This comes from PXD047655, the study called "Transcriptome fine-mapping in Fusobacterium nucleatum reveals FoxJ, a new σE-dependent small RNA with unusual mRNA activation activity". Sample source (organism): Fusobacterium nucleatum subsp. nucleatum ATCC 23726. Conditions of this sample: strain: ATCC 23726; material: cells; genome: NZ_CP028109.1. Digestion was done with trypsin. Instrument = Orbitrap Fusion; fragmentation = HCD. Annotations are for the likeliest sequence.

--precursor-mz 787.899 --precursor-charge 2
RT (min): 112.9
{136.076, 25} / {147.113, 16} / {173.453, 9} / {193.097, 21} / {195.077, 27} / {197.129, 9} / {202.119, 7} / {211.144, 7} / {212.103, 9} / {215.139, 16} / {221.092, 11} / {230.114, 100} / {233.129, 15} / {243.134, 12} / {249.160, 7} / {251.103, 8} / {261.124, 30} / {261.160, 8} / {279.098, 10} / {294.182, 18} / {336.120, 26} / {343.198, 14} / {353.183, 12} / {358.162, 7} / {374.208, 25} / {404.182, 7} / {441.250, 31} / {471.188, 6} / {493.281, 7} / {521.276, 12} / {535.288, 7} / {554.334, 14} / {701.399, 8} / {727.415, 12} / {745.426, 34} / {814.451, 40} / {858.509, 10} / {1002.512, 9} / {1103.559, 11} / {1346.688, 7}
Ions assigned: y_1 = 147.113, y_2 = 294.182, y_3 = 441.250, y_4 = 554.334, y_6 = 814.451, y_8 = 1002.512, y_9 = 1103.559, b_2 = 230.114, b_3 = 343.198, b_2-H2O = 212.103, a_2 = 202.119, int. LE-CO = 215.139, int. PY-CO = 233.129, int. LE = 243.134, int. PY = 261.124, int. IF = 261.160, int. PYI = 374.208, int. PYIF = 521.276, Imm-Y = 136.076
Possible identities:
1. TQLETGMPYIFFK - firm, 99%
Formula: C75H111N15O20S; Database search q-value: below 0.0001; Precursor neutral mass: 1573.783 Da; Residues the ladder does not order: T1-Q2, G6-M7, P8-Y9